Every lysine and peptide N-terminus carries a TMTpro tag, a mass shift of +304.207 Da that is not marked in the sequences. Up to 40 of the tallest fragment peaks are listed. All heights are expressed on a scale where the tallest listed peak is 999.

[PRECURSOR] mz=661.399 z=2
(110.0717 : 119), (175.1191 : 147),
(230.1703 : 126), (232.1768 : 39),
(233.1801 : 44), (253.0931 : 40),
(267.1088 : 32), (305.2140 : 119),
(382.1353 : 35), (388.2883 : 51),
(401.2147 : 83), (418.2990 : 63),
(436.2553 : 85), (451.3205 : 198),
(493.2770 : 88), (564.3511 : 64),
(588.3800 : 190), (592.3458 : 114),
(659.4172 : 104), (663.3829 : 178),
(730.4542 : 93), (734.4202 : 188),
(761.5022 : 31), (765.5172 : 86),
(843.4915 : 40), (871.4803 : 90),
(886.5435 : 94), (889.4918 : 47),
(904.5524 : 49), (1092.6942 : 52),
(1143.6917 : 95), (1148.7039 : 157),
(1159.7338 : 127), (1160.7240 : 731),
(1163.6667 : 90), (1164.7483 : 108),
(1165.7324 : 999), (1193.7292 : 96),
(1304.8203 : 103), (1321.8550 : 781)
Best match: MGVAAHK
Match probability: 99%
Mods: only the fixed ones
Calculated monoisotopic mass: 1320.7833 Da
Source protein: Protein S100-A8 (S100A8, P05109)
Organism: Homo sapiens
Precursor neutral mass: 1320.783 Da
Fragment matches: 110.07 = Imm-H, 305.21 = cleaved tag, 436.26 = b1, 451.32 = y1, 493.28 = b2, 564.35 = a3, 588.38 = y2, 592.35 = b3, 659.42 = y3, 663.38 = b4, 730.45 = y4, 734.42 = b5, 871.48 = b6, 886.54 = y6

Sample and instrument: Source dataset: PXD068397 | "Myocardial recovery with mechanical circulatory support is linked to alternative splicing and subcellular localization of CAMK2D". Sample origin: Homo sapiens. The digestion used trypsin. Data were collected on Q Exactive HF-X. Note that fragments of known charge are reported as if singly charged.